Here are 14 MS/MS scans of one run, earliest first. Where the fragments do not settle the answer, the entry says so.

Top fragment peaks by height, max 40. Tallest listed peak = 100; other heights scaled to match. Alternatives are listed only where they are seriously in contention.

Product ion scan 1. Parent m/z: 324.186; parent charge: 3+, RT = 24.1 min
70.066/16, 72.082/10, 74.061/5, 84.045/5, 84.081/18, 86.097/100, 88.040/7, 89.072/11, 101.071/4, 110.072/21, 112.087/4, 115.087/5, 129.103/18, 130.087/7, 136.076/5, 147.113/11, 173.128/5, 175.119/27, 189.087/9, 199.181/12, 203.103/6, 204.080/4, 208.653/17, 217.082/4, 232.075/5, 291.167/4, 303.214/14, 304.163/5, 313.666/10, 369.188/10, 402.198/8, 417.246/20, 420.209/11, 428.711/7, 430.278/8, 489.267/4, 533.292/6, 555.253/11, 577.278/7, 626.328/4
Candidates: none found

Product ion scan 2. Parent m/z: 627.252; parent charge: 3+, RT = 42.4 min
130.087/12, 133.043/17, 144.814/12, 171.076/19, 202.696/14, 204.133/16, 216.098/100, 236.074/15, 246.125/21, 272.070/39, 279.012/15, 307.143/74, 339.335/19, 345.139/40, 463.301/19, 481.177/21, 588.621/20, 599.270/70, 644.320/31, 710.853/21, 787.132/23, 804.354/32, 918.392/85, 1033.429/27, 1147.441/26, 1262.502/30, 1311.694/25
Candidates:
1. TNEC[Carbamidomethyl]LDNN[Deamidated]GGC[Carbamidomethyl]SHIC[Carbamidomethyl]K	95%
Modified residues: carbamidomethylation on C4, deamidation on N8, carbamidomethylation on C11 and carbamidomethylation on C15
Bond coverage: 9 of 15
Protein: Low-density lipoprotein receptor (Ldlr, P35951)
Order taken from the database: T1-N2, C4-L5, S12-I14, C15-K16
Annotated peaks:
130.087/12 y1-NH3, 133.043/17 imm(C(cam)), 144.814/12 none, 171.076/19 none, 202.696/14 none, 204.133/16 none, 216.098/100 b2, 236.074/15 none, 246.125/21 none, 272.070/39 none, 279.012/15 none, 307.143/74 y2, 339.335/19 none, 345.139/40 b3, 463.301/19 none, 481.177/21 none, 588.621/20 none, 599.270/70 none, 644.320/31 y5, 710.853/21 none, 787.132/23 none, 804.354/32 y6, 918.392/85 y8, 1033.429/27 y9, 1147.441/26 y10, 1262.502/30 y11, 1311.694/25 none

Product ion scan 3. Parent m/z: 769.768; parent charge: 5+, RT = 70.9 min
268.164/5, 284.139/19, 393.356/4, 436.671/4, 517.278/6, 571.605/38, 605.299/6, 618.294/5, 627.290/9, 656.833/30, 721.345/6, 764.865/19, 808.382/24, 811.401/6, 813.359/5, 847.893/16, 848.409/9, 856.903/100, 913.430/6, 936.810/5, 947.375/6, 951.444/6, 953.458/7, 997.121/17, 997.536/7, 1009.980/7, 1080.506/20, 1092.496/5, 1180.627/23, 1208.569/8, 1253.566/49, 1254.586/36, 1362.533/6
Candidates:
1. VSVGNLSVTSQDEERSESNLPSSSSSESGPHRPC[Carbamidomethyl]LK isolated at M+1	40%
2. VSVGN[Deamidated]LSVTSQDEERSESNLPSSSSSESGPHRPC[Carbamidomethyl]LK	10%
3. VSVGNLSVTSQDEERSESN[Deamidated]LPSSSSSESGPHRPC[Carbamidomethyl]LK	10%
4. something unlisted	40%
The extra dalton could be deamidation or an isotope peak.
Annotated peaks for the first candidate:
268.164/5 b3-H2O, 284.139/19 none, 393.356/4 none, 436.671/4 none, 517.278/6 y4, 571.605/38 y16^3, 605.299/6 none, 618.294/5 none, 627.290/9 none, 656.833/30 none, 721.345/6 y13^2, 764.865/19 y14^2, 808.382/24 y15^2, 811.401/6 none, 813.359/5 none, 847.893/16 y16-H2O^2, 848.409/9 none, 856.903/100 y16^2, 913.430/6 y17^2, 936.810/5 none, 947.375/6 none, 951.444/6 none, 953.458/7 none, 997.121/17 none, 997.536/7 none, 1009.980/7 b19^2, 1080.506/20 none, 1092.496/5 none, 1180.627/23 none, 1208.569/8 none, 1253.566/49 none, 1254.586/36 none, 1362.533/6 none

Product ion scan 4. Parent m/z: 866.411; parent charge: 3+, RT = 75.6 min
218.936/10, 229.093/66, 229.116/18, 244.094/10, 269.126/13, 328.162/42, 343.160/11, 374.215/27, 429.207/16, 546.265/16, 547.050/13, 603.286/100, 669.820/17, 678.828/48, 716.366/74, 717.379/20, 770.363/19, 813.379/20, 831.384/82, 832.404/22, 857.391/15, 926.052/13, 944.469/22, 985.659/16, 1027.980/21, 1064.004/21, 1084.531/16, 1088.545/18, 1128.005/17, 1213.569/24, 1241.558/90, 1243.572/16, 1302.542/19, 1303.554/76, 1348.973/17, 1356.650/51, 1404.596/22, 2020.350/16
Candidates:
1. LDNEAGGRPAMEPGNGSLDLGGDAAGR	99%
Modified residues: none
Bond coverage: 13 of 26
Protein: Heterogeneous nuclear ribonucleoprotein U (Hnrnpu, Q8VEK3)
Order taken from the database: L1-D2, E4-A5, G6-R8, P9-E12, G14-N15, G16-S17, G22-D23, A24-R27
Annotated peaks:
218.936/10 none, 229.093/66 internal-GNG, 229.116/18 b2, 244.094/10 internal-NE, 269.126/13 internal-PGN, 328.162/42 none, 343.160/11 b3, 374.215/27 y4, 429.207/16 none, 546.265/16 y6, 547.050/13 none, 603.286/100 y7, 669.820/17 b13^2, 678.828/48 y15^2, 716.366/74 y8, 717.379/20 none, 770.363/19 none, 813.379/20 b8, 831.384/82 y9, 832.404/22 none, 857.391/15 none, 926.052/13 none, 944.469/22 y10, 985.659/16 none, 1027.980/21 y22^2, 1064.004/21 none, 1084.531/16 none, 1088.545/18 y12, 1128.005/17 y24^2, 1213.569/24 a12, 1241.558/90 b12, 1243.572/16 none, 1302.542/19 none, 1303.554/76 none, 1348.973/17 none, 1356.650/51 y15, 1404.596/22 none, 2020.350/16 none

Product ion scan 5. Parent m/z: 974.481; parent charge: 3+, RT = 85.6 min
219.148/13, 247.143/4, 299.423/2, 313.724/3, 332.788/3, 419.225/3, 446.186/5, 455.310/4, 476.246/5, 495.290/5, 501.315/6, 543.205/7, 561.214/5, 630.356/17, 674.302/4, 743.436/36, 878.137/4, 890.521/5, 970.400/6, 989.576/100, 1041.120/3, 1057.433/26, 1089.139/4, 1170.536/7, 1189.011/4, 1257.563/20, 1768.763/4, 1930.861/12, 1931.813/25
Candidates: unknown

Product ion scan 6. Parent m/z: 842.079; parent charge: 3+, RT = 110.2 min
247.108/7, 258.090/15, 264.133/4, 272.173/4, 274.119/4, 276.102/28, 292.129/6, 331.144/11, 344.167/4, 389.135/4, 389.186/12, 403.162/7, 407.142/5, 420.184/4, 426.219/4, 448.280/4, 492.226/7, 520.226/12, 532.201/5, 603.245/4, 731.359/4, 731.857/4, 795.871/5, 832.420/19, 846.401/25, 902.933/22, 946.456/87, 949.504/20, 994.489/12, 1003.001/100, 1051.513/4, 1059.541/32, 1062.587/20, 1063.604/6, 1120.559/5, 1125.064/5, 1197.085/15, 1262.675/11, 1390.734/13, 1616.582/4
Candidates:
1. MGSMIISLTETVC[Carbamidomethyl]ATNLC[Carbamidomethyl]NRPR	90%
Modified residues: carbamidomethylation on C13 and carbamidomethylation on C18
Bond coverage: 10 of 21
Protein: Urokinase plasminogen activator surface receptor (Plaur, P35456)
Order taken from the database: G2-S3, T11-R20, P21-R22
Annotated peaks:
247.108/7 none, 258.090/15 b3-H2O, 264.133/4 none, 272.173/4 y2, 274.119/4 none, 276.102/28 b3, 292.129/6 none, 331.144/11 internal-VC[Carbamidomethyl]A, 344.167/4 none, 389.135/4 b4-H2O, 389.186/12 internal-GSMI, 403.162/7 none, 407.142/5 b4, 420.184/4 none, 426.219/4 none, 448.280/4 none, 492.226/7 none, 520.226/12 b5, 532.201/5 none, 603.245/4 none, 731.359/4 y12^2, 731.857/4 y12^2 isotope, 795.871/5 y13^2, 832.420/19 none, 846.401/25 y14^2, 902.933/22 y15^2, 946.456/87 y16^2, 949.504/20 none, 994.489/12 y17-NH3^2, 1003.001/100 y17^2, 1051.513/4 none, 1059.541/32 y18^2, 1062.587/20 none, 1063.604/6 none, 1120.559/5 none, 1125.064/5 y19^2, 1197.085/15 y21^2, 1262.675/11 none, 1390.734/13 none, 1616.582/4 none

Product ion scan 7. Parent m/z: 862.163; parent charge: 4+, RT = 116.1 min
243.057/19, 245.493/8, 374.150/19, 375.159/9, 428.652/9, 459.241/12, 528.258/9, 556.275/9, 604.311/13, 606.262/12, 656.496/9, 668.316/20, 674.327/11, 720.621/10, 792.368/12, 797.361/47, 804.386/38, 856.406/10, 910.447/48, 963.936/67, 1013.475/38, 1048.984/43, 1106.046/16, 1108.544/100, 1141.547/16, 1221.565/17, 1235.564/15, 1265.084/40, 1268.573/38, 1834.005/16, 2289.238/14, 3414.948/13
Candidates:
1. VVYGGGAAEISC[Carbamidomethyl]ALAVSQEADKC[Carbamidomethyl]PTLEQYAMR isolated at M+1	25%
2. something unlisted	75%
Annotated peaks:
243.057/19 none, 245.493/8 none, 374.150/19 none, 375.159/9 none, 428.652/9 none, 459.241/12 none, 528.258/9 y13^3, 556.275/9 none, 604.311/13 b7, 606.262/12 none, 656.496/9 none, 668.316/20 y5, 674.327/11 none, 720.621/10 none, 792.368/12 none, 797.361/47 y6, 804.386/38 b9, 856.406/10 y14^2, 910.447/48 y7, 963.936/67 y16^2, 1013.475/38 y17^2, 1048.984/43 y18^2, 1106.046/16 none, 1108.544/100 y9, 1141.547/16 none, 1221.565/17 none, 1235.564/15 b13, 1265.084/40 none, 1268.573/38 y10, 1834.005/16 none, 2289.238/14 none, 3414.948/13 none

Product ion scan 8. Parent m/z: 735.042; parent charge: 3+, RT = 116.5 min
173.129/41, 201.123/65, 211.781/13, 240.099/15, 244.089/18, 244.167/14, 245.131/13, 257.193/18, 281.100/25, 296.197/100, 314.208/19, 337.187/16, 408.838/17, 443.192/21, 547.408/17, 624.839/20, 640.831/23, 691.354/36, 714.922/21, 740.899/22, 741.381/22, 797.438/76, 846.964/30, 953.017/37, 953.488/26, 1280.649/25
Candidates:
1. VTLMN[Deamidated]GALMKPSHVIVETMM	75%
2. something unlisted	25%
Annotated peaks:
173.129/41 a2, 201.123/65 b2, 211.781/13 none, 240.099/15 none, 244.089/18 none, 244.167/14 none, 245.131/13 internal-LM, 257.193/18 none, 281.100/25 y2, 296.197/100 b3-H2O, 314.208/19 b3, 337.187/16 none, 408.838/17 none, 443.192/21 none, 547.408/17 none, 624.839/20 none, 640.831/23 none, 691.354/36 b13^2, 714.922/21 none, 740.899/22 none, 741.381/22 none, 797.438/76 b15^2, 846.964/30 b16^2, 953.017/37 none, 953.488/26 b18-NH3^2, 1280.649/25 none

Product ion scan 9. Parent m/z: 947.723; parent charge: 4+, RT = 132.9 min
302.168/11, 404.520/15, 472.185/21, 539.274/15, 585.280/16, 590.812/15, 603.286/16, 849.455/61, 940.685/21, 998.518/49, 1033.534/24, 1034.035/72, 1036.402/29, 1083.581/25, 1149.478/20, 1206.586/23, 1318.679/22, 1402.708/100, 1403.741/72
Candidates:
1. EC[Carbamidomethyl]SLLC[Carbamidomethyl]ASDLPLC[Carbamidomethyl]TVAVQDLHPVEIDGVYQNLR isolated at M+3	60%
2. something unlisted	40%
Annotated peaks:
302.168/11 none, 404.520/15 none, 472.185/21 b4-H2O, 539.274/15 none, 585.280/16 b5-H2O, 590.812/15 none, 603.286/16 b5, 849.455/61 y7, 940.685/21 none, 998.518/49 none, 1033.534/24 y18^2, 1034.035/72 y18^2 isotope, 1036.402/29 b9, 1083.581/25 none, 1149.478/20 b10, 1206.586/23 none, 1318.679/22 y23^2, 1402.708/100 y12, 1403.741/72 none

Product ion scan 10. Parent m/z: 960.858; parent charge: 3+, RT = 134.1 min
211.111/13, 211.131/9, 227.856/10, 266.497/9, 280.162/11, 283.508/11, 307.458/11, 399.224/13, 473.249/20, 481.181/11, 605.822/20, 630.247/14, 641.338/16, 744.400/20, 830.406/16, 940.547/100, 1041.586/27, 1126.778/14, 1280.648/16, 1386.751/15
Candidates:
1. LTLSLNSPGQQAAIVDMVTPAAELQAIK isolated at M+1	60%
2. something unlisted	40%
Annotated peaks:
211.111/13 none, 211.131/9 none, 227.856/10 none, 266.497/9 none, 280.162/11 none, 283.508/11 none, 307.458/11 none, 399.224/13 internal-AIVD, 473.249/20 none, 481.181/11 none, 605.822/20 none, 630.247/14 none, 641.338/16 none, 744.400/20 none, 830.406/16 none, 940.547/100 y9, 1041.586/27 y10, 1126.778/14 none, 1280.648/16 none, 1386.751/15 y13

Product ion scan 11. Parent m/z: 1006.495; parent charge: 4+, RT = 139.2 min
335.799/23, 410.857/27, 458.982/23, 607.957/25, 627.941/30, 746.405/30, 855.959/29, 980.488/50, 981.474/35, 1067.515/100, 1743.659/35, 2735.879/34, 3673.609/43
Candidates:
1. FAVESLVPSSLSLMHSPPDAQNMSEVSLSPMEISTFR isolated at M+2	55%
2. something unlisted	45%
Annotated peaks:
335.799/23 none, 410.857/27 none, 458.982/23 none, 607.957/25 none, 627.941/30 none, 746.405/30 b7, 855.959/29 none, 980.488/50 y8, 981.474/35 none, 1067.515/100 y9, 1743.659/35 none, 2735.879/34 none, 3673.609/43 none

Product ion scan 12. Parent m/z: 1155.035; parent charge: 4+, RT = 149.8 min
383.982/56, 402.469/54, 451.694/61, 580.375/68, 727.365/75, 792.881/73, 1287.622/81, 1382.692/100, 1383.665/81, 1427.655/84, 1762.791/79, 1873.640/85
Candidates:
1. LNELDSEVQDFVEQDPGQAQEWMDNLMAPFQQHQQVSQR isolated at M+2	55%
2. something unlisted	45%
Annotated peaks:
383.982/56 none, 402.469/54 none, 451.694/61 none, 580.375/68 none, 727.365/75 y12^2, 792.881/73 y13^2, 1287.622/81 none, 1382.692/100 y11, 1383.665/81 none, 1427.655/84 y24^2, 1762.791/79 none, 1873.640/85 none

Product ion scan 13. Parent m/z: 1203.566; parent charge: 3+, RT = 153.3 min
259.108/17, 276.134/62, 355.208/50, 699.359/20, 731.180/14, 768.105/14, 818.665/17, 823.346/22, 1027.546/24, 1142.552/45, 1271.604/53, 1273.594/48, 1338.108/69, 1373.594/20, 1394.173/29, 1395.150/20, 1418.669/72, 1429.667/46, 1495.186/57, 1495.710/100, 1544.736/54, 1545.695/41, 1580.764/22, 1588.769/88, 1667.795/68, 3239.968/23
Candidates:
1. FQSSAVMALQEAC[Carbamidomethyl]EAYLVGLFEDTNLC[Carbamidomethyl]AIHAK with a sodium ion in place of a proton (+21.982 Da); the site is not settled	40%
2. something unlisted	60%
Annotated peaks:
259.108/17 b2-NH3, 276.134/62 b2, 355.208/50 y3, 699.359/20 y6, 731.180/14 none, 768.105/14 none, 818.665/17 none, 823.346/22 none, 1027.546/24 y9, 1142.552/45 y10, 1271.604/53 y11, 1273.594/48 y22^2, 1338.108/69 none, 1373.594/20 none, 1394.173/29 y24^2, 1395.150/20 none, 1418.669/72 y12, 1429.667/46 y25^2, 1495.186/57 y26^2, 1495.710/100 none, 1544.736/54 y27^2, 1545.695/41 none, 1580.764/22 none, 1588.769/88 y14, 1667.795/68 none, 3239.968/23 none

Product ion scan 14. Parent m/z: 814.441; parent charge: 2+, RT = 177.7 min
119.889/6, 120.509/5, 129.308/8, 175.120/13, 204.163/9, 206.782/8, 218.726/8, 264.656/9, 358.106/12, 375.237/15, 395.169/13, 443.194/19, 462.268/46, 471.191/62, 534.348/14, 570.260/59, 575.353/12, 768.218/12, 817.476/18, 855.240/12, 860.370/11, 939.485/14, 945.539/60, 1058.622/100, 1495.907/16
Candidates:
1. C[Pyro-carbamidomethyl]VDLVIQELISTVR	70%
2. something unlisted	30%
Annotated peaks:
119.889/6 none, 120.509/5 none, 129.308/8 none, 175.120/13 y1, 204.163/9 none, 206.782/8 none, 218.726/8 none, 264.656/9 none, 358.106/12 b3, 375.237/15 y3, 395.169/13 none, 443.194/19 a4, 462.268/46 y4, 471.191/62 b4, 534.348/14 none, 570.260/59 b5, 575.353/12 y5, 768.218/12 none, 817.476/18 y7, 855.240/12 none, 860.370/11 none, 939.485/14 none, 945.539/60 y8, 1058.622/100 y9, 1495.907/16 none

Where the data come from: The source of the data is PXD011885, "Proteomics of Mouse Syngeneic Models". The biological material was derived from Mus musculus. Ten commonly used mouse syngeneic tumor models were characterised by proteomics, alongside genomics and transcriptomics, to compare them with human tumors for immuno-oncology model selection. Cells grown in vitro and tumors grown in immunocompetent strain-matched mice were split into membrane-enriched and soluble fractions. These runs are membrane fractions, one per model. The sample: strain: LLCsr; tumor type: lung cancer; extract: membrane-enriched fraction. For digestion, trypsin was used. The instrument in this experiment was Q Exactive; ions were fragmented by HCD.